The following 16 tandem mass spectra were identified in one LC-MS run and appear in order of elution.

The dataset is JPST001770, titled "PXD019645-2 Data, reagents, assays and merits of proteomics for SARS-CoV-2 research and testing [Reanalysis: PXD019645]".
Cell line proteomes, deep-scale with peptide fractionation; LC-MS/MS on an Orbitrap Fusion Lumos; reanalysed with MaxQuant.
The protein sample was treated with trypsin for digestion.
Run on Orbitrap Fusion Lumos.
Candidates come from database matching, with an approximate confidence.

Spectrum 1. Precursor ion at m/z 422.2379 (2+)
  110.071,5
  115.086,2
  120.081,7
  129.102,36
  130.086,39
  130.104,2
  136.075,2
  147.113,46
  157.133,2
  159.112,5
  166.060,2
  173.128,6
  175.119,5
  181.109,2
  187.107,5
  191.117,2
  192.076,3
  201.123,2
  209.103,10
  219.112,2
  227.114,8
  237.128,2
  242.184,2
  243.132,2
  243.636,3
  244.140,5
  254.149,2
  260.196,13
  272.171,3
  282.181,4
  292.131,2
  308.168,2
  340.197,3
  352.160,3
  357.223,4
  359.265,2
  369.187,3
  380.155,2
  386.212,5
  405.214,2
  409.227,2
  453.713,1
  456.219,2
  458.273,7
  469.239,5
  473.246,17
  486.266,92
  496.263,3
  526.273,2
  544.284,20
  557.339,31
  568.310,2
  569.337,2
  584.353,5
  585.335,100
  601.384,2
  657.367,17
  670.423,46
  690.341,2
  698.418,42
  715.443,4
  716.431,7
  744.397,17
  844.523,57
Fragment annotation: 544.28 [y5]; 473.25 [y4]; 657.37 [y6]; 744.40 [y7]; 159.11 [a2]; 187.11 [b2]; 175.12 [y1]; 386.21 [y3]; 282.18 [b3-H2O]; 369.19 [y3-NH3]; 526.27 [y5-H2O]; 456.22 [y4-NH3]; 237.13 [y4++]
Suggested sequence: VSLASPNR 0.90
Formula: C35H62N12O12 | Precursor mass error: +0.3 ppm

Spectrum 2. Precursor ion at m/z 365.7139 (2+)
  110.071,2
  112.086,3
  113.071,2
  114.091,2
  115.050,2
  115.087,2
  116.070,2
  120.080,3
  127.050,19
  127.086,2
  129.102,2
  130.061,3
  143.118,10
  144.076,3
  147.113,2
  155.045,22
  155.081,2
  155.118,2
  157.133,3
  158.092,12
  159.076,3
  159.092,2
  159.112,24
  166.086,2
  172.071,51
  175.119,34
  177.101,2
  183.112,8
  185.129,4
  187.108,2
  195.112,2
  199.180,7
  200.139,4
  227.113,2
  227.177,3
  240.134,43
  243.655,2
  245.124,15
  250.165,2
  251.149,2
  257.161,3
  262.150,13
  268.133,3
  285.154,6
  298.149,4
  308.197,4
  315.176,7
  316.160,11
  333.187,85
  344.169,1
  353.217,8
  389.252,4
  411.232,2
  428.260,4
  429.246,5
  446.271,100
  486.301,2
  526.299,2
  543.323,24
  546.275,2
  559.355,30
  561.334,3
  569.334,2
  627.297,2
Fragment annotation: 446.27 [y4]; 333.19 [y3]; 172.07 [b2]; 175.12 [y1]; 559.36 [y5]; 155.05 [b2-NH3]; 245.12 [y2-NH3]; 262.15 [y2]; 158.09 [y1-NH3]; 316.16 [y3-NH3]; 199.18 [internal IL-CO]; 315.18 [y3-H2O]; 285.15 [b3]; 429.25 [y4-NH3]; 428.26 [y4-H2O]; 185.13 [internal LA]; 227.18 [internal IL]; 144.08 [a2]; 257.16 [a3]; 159.08 [internal AS]; 112.09 [immonium R-NH3]; 157.13 [internal LA-CO]
Suggested sequence: GNILASR 0.99
Formula: C30H55N11O10 | Precursor mass error: -0.1 ppm

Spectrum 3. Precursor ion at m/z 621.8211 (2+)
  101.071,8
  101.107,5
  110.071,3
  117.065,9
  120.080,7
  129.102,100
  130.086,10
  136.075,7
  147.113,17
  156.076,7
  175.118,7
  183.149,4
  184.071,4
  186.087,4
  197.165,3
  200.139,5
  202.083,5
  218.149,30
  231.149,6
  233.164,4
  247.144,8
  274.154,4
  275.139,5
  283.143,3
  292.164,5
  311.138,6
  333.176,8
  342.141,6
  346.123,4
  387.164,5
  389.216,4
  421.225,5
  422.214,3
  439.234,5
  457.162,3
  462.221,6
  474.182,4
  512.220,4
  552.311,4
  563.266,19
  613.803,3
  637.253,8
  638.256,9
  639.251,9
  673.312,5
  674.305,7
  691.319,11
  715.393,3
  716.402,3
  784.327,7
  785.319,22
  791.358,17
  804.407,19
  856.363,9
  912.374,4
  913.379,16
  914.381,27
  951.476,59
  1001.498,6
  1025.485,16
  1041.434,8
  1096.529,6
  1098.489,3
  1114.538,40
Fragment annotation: 129.10 [y1-H2O]; 951.48 [y8]; 1114.54 [y9]; 218.15 [y2]; 563.27 [y5]; 804.41 [y7]; 147.11 [y1]; 1025.49 [b8]; 691.32 [y6]; 130.09 [y1-NH3]; 333.18 [y3]; 101.07 [immonium Q]; 136.08 [immonium Y]; 120.08 [immonium F]; 1096.53 [b9]; 462.22 [y4]; 311.14 [internal YF]; 439.23 [b3]; 101.11 [a1]; 421.23 [b3-H2O]; 200.14 [y2-H2O]; 275.14 [b2-NH3]; 673.31 [y6-H2O]; 292.16 [b2]; 274.15 [b2-H2O]; 474.18 [internal QTED]; 346.12 [internal TED]; 389.22 [internal FLQ]; 552.31 [b4]; 283.14 [internal YF-CO]
Suggested sequence: KYFLQTEDAK 0.99
Formula: C57H87N13O18 | Precursor mass error: -1.3 ppm

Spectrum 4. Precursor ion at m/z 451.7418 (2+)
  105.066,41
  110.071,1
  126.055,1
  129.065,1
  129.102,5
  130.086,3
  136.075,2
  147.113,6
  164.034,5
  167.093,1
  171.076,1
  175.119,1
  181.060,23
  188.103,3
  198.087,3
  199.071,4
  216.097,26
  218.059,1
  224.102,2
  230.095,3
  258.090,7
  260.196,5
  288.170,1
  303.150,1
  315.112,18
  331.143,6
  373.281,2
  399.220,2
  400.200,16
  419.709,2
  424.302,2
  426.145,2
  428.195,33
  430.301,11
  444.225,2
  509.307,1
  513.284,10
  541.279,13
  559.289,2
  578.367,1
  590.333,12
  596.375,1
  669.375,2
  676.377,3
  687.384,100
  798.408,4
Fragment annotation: 687.38 [y6]; 428.20 [internal PC[Carbamidomethyl]GL]; 216.10 [b2]; 315.11 [internal PC[Carbamidomethyl]G]; 541.28 [internal PC[Carbamidomethyl]GLL]; 590.33 [y5]; 430.30 [y4]; 258.09 [internal PC[Carbamidomethyl]]; 331.14 [internal C[Carbamidomethyl]GL]; 147.11 [y1]; 260.20 [y2]; 129.10 [y1-H2O]; 199.07 [b2-NH3]; 798.41 [y7-NH3]; 130.09 [y1-NH3]; 198.09 [b2-H2O]; 230.10 [internal PC[Carbamidomethyl]-CO]; 188.10 [a2]; 373.28 [y3]; 444.23 [internal C[Carbamidomethyl]GLL]; 218.06 [internal C[Carbamidomethyl]G]
Suggested sequence: SQPC[Carbamidomethyl]GLLK 0.99
Formula: C38H67N11O12S | Precursor mass error: -0.1 ppm

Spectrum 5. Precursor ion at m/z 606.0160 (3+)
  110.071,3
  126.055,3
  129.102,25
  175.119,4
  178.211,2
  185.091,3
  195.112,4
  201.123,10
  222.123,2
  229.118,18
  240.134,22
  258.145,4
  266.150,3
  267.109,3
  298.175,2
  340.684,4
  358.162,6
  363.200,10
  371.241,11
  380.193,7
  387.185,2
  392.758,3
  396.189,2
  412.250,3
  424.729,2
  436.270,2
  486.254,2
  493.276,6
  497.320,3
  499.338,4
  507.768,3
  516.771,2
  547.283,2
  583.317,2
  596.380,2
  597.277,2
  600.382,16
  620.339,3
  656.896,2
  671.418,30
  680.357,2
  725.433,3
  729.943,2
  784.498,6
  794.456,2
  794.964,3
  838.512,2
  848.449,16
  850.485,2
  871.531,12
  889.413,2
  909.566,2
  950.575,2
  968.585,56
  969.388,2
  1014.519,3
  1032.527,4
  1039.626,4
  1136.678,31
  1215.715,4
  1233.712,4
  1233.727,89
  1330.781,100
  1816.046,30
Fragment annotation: 1330.78 [y13]; 1233.73 [y12]; 968.59 [y9]; 1136.68 [y11]; 671.42 [y6]; 240.13 [internal EK-H2O]; 229.12 [b2]; 848.45 [b8]; 600.38 [y5]; 871.53 [y8]; 371.24 [y3]; 201.12 [a2]; 363.20 [internal PPPA]; 358.16 [b3]; 784.50 [y7]; 1039.63 [y10]; 340.68 [b6++]; 1032.53 [b10]; 258.15 [internal EK]; 175.12 [y1]; 195.11 [internal PP]; 499.34 [y4]; 1215.72 [y12-H2O]; 392.76 [y7++]; 1014.52 [b10-H2O]; 507.77 [b10-H2O++]; 266.15 [internal PPA]; 794.96 [y15++ isotope]; 185.09 [internal PS]; 436.27 [y8++]; 387.19 [internal EEK]; 656.90 [y13-H2O++]; 729.94 [y14++]; 680.36 [b6]; 950.58 [y9-H2O]; 486.25 [b4]; 547.28 [internal PPPAPS]; 794.46 [y15++]; 516.77 [b10++]; 424.73 [b8++]; 298.18 [internal PSI]
Suggested sequence: VEEKPPPAPSIATKPVR 0.99
Formula: C82H138N22O24 | Precursor mass error: +0.4 ppm

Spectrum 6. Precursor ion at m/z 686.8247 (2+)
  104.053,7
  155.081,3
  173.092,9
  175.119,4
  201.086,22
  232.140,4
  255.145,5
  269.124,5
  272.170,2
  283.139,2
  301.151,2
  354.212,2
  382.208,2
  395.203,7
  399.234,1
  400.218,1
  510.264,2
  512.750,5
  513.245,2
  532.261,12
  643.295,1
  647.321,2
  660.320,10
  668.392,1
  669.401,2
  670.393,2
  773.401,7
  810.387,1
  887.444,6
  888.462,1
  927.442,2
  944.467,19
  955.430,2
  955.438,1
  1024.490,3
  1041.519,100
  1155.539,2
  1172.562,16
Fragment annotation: 1041.52 [y9]; 201.09 [b2]; 944.47 [y8]; 1172.56 [y10]; 532.26 [y4]; 660.32 [y5]; 173.09 [a2]; 104.05 [immonium M]; 773.40 [y6]; 395.20 [y3]; 887.44 [y7]; 512.75 [y9-NH3++]; 269.12 [internal PGN]; 232.14 [y2]; 175.12 [y1]; 1024.49 [y9-NH3]; 155.08 [internal PG]; 382.21 [internal PGNL]; 1155.54 [y10-NH3]; 510.26 [internal PGNLQ]; 927.44 [y8-NH3]; 647.32 [internal PGNLQH]; 643.30 [y5-NH3]
Suggested sequence: AEMPGNLQHYGR 0.99
Formula: C58H89N19O18S | Precursor mass error: -0.4 ppm

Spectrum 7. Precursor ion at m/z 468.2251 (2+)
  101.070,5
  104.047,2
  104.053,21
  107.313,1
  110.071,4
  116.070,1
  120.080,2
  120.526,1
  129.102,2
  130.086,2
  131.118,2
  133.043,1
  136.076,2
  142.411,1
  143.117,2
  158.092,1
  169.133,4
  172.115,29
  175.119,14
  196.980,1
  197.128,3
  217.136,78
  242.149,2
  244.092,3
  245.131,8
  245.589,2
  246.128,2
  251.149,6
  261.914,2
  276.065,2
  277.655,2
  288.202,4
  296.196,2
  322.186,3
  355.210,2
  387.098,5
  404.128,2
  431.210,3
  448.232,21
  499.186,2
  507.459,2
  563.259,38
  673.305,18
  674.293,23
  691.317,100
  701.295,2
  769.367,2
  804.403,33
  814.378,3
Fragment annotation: 691.32 [y5]; 217.14 [a2]; 563.26 [y4]; 804.40 [y6]; 674.29 [y5-NH3]; 448.23 [y3]; 104.05 [immonium M]; 673.31 [y5-H2O]; 175.12 [y1]; 245.13 [b2]; 101.07 [immonium Q]; 288.20 [y2]; 431.21 [y3-NH3]; 244.09 [internal QD]; 242.15 [internal LQ]; 276.07 [internal DC[Carbamidomethyl]]; 158.09 [y1-NH3]; 133.04 [immonium C(cam)]
Suggested sequence: MLQDC[Carbamidomethyl]LR 0.99
Formula: C37H66N12O12S2 | Precursor mass error: -0.9 ppm

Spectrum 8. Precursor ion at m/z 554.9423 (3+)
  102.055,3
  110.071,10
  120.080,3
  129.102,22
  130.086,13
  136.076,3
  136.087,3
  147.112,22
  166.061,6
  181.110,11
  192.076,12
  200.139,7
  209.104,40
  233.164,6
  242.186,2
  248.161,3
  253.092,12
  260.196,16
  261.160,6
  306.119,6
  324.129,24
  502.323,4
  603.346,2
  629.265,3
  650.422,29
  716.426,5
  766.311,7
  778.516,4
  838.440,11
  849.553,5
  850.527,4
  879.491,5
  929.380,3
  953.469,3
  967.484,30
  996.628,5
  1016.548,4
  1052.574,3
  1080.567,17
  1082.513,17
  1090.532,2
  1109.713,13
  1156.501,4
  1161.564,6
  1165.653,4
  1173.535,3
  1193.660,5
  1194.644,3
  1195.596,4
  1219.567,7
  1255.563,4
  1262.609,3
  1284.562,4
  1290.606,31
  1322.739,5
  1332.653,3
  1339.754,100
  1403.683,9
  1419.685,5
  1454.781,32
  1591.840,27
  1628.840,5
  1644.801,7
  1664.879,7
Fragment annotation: 147.11 [y1]; 129.10 [y1-H2O]; 130.09 [y1-NH3]; 110.07 [immonium H]; 766.31 [b6-H2O]; 879.49 [y7]; 716.43 [y6]; 1419.69 [y11-H2O]; 1284.56 [b10-H2O]; 1156.50 [b9-H2O]; 1016.55 [y8]; 136.08 [immonium Y]; 248.16 [y2]; 929.38 [b7-H2O]; 629.27 [b5-H2O]; 102.06 [immonium E]; 603.35 [y5]
Suggested sequence: QPEEYHYLNQITK 0.90
Formula: C75H111N19O24 | Precursor mass error: +0.1 ppm

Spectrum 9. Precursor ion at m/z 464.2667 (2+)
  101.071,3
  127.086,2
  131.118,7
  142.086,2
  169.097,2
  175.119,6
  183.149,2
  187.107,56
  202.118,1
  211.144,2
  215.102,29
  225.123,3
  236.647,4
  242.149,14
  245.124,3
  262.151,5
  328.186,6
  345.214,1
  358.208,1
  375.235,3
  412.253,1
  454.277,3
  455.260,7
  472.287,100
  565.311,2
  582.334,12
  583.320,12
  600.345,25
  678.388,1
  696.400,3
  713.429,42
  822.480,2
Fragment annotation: 472.29 [y4]; 187.11 [a2]; 713.43 [y6]; 215.10 [b2]; 600.35 [y5]; 242.15 [internal LQ]; 582.33 [y5-H2O]; 583.32 [y5-NH3]; 455.26 [precursor-H2O++]; 328.19 [b3]; 175.12 [y1]; 262.15 [y2]; 236.65 [y4++]; 101.07 [immonium Q]; 245.12 [y2-NH3]; 696.40 [y6-NH3]; 375.24 [y3]; 454.28 [y4-H2O]; 183.15 [internal PL-CO]; 211.14 [internal PL]; 358.21 [y3-NH3]
Suggested sequence: DVLQPLSR 0.99
Formula: C40H70N12O13 | Precursor mass error: +0.3 ppm

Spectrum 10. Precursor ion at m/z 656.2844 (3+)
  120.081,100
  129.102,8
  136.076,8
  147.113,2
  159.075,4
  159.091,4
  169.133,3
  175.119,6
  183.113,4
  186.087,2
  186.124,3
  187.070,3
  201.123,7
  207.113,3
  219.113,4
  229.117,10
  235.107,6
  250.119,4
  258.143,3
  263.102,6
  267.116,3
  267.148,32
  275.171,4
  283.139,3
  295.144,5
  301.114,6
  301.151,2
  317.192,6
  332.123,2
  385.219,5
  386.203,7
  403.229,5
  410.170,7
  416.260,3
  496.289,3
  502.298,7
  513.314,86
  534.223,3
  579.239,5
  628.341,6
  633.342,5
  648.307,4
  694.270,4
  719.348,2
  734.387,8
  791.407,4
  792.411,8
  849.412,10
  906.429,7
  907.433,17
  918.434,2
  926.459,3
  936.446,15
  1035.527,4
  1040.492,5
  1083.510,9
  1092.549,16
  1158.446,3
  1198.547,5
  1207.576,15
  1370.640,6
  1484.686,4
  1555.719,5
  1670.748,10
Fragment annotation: 120.08 [immonium F]; 136.08 [immonium Y]; 175.12 [y1]; 1040.49 [y9]; 648.31 [y5]; 159.09 [immonium W]; 267.12 [a2]; 534.22 [y4-NH3]; 719.35 [y6]
Suggested sequence: YMTETWDPSHAPDNFR 0.90
Formula: C87H119N23O28S | Precursor mass error: -0.1 ppm

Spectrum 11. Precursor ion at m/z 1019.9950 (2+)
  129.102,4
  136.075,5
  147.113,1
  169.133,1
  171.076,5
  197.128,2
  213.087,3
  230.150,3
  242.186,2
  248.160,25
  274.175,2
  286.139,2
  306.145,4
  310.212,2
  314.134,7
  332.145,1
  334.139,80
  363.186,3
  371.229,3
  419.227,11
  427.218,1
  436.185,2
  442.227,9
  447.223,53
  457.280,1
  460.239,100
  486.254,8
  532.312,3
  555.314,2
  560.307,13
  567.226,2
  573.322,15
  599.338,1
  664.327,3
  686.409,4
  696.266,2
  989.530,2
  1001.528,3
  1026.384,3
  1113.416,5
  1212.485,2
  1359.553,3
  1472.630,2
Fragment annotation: 1113.42 [y10]; 129.10 [y1-H2O]; 1359.55 [y12]; 371.23 [b3]; 1026.38 [y9]; 436.19 [y3]; 1212.49 [y11]; 567.23 [y4]; 1472.63 [y13]; 696.27 [y5]; 242.19 [b2]; 147.11 [y1]
Suggested sequence: LKEPVLFVSGSADEMC[Carbamidomethyl]EK 0.90
Formula: C88H143N21O30S2 | Precursor mass error: +0.2 ppm

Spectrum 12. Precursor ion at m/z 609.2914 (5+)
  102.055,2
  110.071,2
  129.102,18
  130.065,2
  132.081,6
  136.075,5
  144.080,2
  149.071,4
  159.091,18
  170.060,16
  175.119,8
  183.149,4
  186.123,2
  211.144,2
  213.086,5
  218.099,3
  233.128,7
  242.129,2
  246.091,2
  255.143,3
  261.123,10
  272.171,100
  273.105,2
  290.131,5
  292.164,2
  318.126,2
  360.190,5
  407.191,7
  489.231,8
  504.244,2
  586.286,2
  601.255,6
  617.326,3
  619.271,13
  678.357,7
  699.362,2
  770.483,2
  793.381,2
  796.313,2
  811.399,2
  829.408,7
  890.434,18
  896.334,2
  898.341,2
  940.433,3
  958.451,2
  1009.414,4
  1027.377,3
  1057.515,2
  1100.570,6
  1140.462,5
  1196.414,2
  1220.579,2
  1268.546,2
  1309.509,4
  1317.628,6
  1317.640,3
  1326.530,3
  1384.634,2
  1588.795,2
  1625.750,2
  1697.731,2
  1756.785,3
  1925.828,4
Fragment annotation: 272.17 [y2]; 159.09 [immonium W]; 890.43 [y7]; 619.27 [internal PDYKD]; 261.12 [internal PY]; 489.23 [internal PYVE]; 175.12 [y1]; 407.19 [internal DYK]; 233.13 [internal PY-CO]; 678.36 [y5]; 1100.57 [y9]; 136.08 [immonium Y]; 290.13 [a2]; 360.19 [internal PYV]; 213.09 [internal PD]; 183.15 [internal PL-CO]; 1925.83 [b16-NH3]; 1309.51 [b11-NH3]; 1326.53 [b11]; 255.14 [y2-NH3]; 793.38 [y6]; 292.16 [internal YK]; 110.07 [immonium H]; 102.06 [immonium E]; 504.24 [internal PDYK]; 586.29 [internal PYVEP]; 211.14 [internal PL]; 1588.80 [y13]; 1697.73 [b14-NH3]; 246.09 [internal MN]; 318.13 [b2]
Suggested sequence: WMNVGHEDDELKPYVEPLPDYKDPR 0.90
Formula: C137H200N34O43S | Precursor mass error: -0.8 ppm

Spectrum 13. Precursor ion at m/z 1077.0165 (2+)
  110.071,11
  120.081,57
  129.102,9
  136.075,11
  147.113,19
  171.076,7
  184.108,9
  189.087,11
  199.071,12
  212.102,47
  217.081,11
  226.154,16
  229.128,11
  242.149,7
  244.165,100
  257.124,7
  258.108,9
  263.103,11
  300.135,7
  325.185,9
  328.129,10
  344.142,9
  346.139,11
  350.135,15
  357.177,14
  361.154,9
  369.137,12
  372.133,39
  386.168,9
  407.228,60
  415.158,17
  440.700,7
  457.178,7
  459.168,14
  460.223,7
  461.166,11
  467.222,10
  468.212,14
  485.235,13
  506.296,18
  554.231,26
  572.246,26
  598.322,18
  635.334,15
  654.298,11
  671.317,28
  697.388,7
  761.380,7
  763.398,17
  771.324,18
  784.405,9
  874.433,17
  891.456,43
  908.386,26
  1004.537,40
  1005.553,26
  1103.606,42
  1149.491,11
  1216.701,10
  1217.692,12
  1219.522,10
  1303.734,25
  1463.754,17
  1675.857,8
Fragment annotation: 244.17 [y2]; 407.23 [y3]; 120.08 [immonium F]; 212.10 [internal PN]; 891.46 [y7]; 1103.61 [y9]; 1004.54 [y8]; 372.13 [internal PNC[Carbamidomethyl]]; 671.32 [internal PNC[Carbamidomethyl]SLV]; 572.25 [internal PNC[Carbamidomethyl]SL]; 1303.73 [y11]; 147.11 [y1]; 506.30 [y4]; 763.40 [y6]; 874.43 [y7-NH3]; 1463.75 [y12]; 226.15 [y2-H2O]; 350.14 [internal SFD]; 635.33 [y5]; 459.17 [internal PNC[Carbamidomethyl]S]; 357.18 [internal QEV]; 485.24 [internal QQEV]; 199.07 [b2-H2O]; 461.17 [b4-H2O]; 136.08 [immonium Y]; 229.13 [internal QQ-CO]; 263.10 [internal FD]; 346.14 [b3-H2O]; 189.09 [a2]; 217.08 [b2]; 1149.49 [b10]; 1216.70 [y10]; 129.10 [y1-H2O]; 258.11 [internal QE]; 361.15 [internal C[Carbamidomethyl]SL]; 386.17 [internal QQE]; 184.11 [internal PN-CO]; 257.12 [internal QQ]; 242.15 [internal IQ]; 460.22 [internal C[Carbamidomethyl]SLV]
Suggested sequence: ESFDPNC[Carbamidomethyl]SLVIQQEVYPK 0.99
Formula: C95H145N23O32S | Precursor mass error: +1.8 ppm

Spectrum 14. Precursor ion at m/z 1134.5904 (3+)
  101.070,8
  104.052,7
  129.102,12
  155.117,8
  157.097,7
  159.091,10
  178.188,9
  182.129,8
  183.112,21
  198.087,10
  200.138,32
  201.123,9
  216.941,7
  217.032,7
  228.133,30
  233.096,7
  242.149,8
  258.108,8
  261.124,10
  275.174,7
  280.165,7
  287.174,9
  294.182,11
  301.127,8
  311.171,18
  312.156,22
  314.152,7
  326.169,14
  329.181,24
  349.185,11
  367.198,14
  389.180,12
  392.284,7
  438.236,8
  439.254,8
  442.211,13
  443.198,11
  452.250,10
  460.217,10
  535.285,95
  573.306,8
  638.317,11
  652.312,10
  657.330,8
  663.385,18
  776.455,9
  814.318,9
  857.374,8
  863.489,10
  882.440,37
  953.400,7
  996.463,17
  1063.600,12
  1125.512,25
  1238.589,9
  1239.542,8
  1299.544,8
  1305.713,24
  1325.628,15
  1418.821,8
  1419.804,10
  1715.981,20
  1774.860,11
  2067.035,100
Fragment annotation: 535.29 [y4]; 200.14 [a2]; 228.13 [b2]; 1305.71 [y11]; 329.18 [b3]; 312.16 [b3-NH3]; 183.11 [internal VT-H2O]; 1715.98 [y15]; 311.17 [b3-H2O]; 663.39 [y5]; 442.21 [b4-H2O]; 129.10 [y1-H2O]; 1063.60 [y9]; 389.18 [internal PYQ]; 443.20 [b4-NH3]; 863.49 [y7]; 261.12 [internal PY]; 159.09 [immonium W]; 460.22 [b4]; 776.46 [y6]; 201.12 [internal VT]; 1418.82 [y12]; 573.31 [b5]; 301.13 [internal WN]; 657.33 [b6-NH3]; 438.24 [y3]; 258.11 [internal EQ]; 101.07 [a1]; 233.10 [internal TM]; 275.17 [y2]; 104.05 [immonium M]
Suggested sequence: QVTMLTGNGGGWNIEQPSILNQSLSLKPYQK 0.90
Formula: C150H241N41O47S | Precursor mass error: +1.3 ppm

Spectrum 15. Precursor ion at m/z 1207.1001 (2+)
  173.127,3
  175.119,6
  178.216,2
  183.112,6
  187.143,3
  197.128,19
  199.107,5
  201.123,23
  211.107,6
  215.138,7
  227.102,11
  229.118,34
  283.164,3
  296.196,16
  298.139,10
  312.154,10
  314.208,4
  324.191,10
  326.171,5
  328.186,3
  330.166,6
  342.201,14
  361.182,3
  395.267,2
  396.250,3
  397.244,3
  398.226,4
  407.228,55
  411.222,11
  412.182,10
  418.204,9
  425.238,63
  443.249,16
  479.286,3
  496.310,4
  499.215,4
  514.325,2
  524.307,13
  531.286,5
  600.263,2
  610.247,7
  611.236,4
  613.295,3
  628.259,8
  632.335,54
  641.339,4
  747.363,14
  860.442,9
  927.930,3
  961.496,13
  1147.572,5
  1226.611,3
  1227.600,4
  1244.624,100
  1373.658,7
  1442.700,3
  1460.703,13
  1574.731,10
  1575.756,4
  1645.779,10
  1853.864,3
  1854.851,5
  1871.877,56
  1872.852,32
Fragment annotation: 1244.62 [y11]; 425.24 [b4-H2O]; 1871.88 [y17]; 632.34 [y6]; 229.12 [b2]; 201.12 [a2]; 197.13 [internal VP]; 443.25 [b4]; 342.20 [b3]; 747.36 [y7]; 524.31 [b5-H2O]; 961.50 [y9]; 1460.70 [y13]; 227.10 [internal PE]; 324.19 [b3-H2O]; 1645.78 [y15]; 1574.73 [y14]; 312.15 [internal TLD-H2O]; 298.14 [internal PEA]; 412.18 [internal PEAN]; 860.44 [y8]; 418.20 [y4]; 628.26 [internal PEANSE]; 1373.66 [y12]; 215.14 [internal LT]; 330.17 [internal TLD]; 211.11 [b2-H2O]; 175.12 [y1]; 531.29 [y5]; 1147.57 [y10]; 199.11 [internal PE-CO]; 326.17 [internal VPE]; 1854.85 [y17-NH3]; 499.22 [internal PEANS]; 1227.60 [y11-NH3]; 314.21 [a3]; 1853.86 [y17-H2O]; 927.93 [y17-NH3++]; 613.30 [internal PWTLD]; 1226.61 [y11-H2O]; 187.14 [internal LT-CO]; 361.18 [y3]; 1442.70 [y13-H2O]
Suggested sequence: EVLTVPEANSEPWTLDTLGGER 0.99
Formula: C105H165N27O38 | Precursor mass error: +2.0 ppm

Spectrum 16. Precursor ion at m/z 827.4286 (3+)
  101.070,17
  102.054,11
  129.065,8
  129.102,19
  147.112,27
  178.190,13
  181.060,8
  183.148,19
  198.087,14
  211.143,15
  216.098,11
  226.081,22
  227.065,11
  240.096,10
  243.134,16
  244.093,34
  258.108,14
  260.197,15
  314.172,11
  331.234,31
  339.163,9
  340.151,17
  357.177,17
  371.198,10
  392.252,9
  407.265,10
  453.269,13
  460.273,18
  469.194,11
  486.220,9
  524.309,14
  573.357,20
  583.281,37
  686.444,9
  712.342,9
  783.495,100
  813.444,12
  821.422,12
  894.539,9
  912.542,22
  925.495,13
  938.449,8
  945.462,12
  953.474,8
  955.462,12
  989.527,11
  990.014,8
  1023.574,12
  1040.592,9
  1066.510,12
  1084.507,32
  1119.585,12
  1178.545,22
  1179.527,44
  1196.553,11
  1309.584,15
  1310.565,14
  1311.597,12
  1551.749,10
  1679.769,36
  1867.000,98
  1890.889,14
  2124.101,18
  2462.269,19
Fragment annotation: 783.50 [y7]; 1867.00 [y16]; 1179.53 [b10-NH3]; 583.28 [internal PDRVD]; 1679.77 [b14-H2O]; 244.09 [b2]; 331.23 [y3]; 147.11 [y1]; 1178.55 [b10-H2O]; 912.54 [y8]; 226.08 [b2-H2O]; 573.36 [y5]; 129.10 [y1-H2O]; 183.15 [internal PL-CO]; 460.27 [y4]; 2124.10 [y18]; 357.18 [b3]; 340.15 [b3-NH3]; 101.07 [a1]; 243.13 [internal LE]; 211.14 [internal PL]; 1309.58 [b11-H2O]; 260.20 [y2]; 1310.57 [b11-NH3]; 258.11 [internal EQ]; 1890.89 [b16-NH3]; 524.31 [internal PLLEA]; 453.27 [internal EPLL]; 925.50 [y16-NH3++]; 821.42 [precursor-H2O+++]; 1066.51 [b18-H2O++]; 945.46 [b16-H2O++]; 1023.57 [y9-NH3]; 469.19 [b4-NH3]; 227.07 [b2-NH3]; 989.53 [y17-NH3++]; 314.17 [internal LEA]; 102.05 [immonium E]; 216.10 [a2]; 1196.55 [b10]; 240.10 [internal EQ-H2O]; 392.25 [y7++]; 486.22 [b4]; 1040.59 [y9]; 339.16 [b3-H2O]; 686.44 [y6]
Suggested sequence: QDLEQPDRVDMLQEPLLEALK 0.99
Formula: C107H178N28O37S | Precursor mass error: +0.5 ppm